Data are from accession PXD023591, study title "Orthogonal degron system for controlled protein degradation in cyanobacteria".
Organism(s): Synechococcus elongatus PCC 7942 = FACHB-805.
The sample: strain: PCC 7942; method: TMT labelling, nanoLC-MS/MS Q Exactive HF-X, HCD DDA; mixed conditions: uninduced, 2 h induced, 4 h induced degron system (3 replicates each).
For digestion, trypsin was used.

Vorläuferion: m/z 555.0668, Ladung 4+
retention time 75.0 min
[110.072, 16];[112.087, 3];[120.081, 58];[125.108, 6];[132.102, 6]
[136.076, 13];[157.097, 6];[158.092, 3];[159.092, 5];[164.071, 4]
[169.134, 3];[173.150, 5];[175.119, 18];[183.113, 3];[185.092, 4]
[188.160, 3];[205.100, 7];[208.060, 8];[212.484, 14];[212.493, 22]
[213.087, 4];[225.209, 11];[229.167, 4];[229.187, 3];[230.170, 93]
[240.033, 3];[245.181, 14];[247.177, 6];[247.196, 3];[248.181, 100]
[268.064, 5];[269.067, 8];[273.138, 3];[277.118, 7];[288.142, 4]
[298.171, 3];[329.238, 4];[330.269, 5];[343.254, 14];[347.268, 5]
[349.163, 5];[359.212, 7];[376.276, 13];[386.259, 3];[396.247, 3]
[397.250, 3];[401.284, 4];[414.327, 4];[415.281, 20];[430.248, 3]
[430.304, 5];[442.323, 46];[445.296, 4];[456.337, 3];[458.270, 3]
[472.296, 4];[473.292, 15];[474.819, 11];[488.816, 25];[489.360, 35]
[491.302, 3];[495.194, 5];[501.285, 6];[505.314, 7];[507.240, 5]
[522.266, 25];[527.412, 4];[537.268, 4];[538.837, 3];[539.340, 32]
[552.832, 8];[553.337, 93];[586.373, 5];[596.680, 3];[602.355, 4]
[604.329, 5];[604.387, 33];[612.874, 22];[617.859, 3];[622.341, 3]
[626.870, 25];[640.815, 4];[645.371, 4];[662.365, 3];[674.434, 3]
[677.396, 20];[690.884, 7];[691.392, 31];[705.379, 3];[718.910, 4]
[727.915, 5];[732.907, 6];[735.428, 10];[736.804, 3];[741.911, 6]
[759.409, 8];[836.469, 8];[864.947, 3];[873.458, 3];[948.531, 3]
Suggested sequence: (tmt)-EIK(tmt)FEFETMDK(tmt)L (0.99)
PTMs: a TMT 6/10/11-plex tag on the N-terminus, a TMT 6/10/11-plex tag on K3 and a TMT 6/10/11-plex tag on K11 | Elemental formula: C94[13C]12H168N17[15N]3O28S | Share of listed intensity explained: 43% | Bond coverage: 11 of 11 | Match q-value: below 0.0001 | Source protein: Ribulose bisphosphate carboxylase large chain (cbbL, Q31NB3) | Protein positions: 461-472 | Protein's organism: Synechococcus elongatus | Measured neutral mass: 2216.238 Da
Peak labels: y1 +L at 132.102, y2 +K(tmt) at 489.360, y2(2+) at 245.181, y3 +D at 604.387, y4 +M at 735.428, y5 +T at 836.469, b1 +(tmt)-E at 359.212, b2 +I at 472.296, b3(2+) +K(tmt) at 415.281, b4(2+) +F at 488.816, b5(2+) +E at 553.337, b6(2+) +F at 626.870, b7(2+) +E at 691.392, b8(2+) +T at 741.911, b10(2+) +MD at 864.947, y3-H2O at 586.373, b6-H2O(2+) at 617.859, b8-H2O(2+) at 732.907, int(MDK(tmt)) at 604.329, int(TMDK(tmt)) at 705.379, imm(F) at 120.081, whole tag at 230.170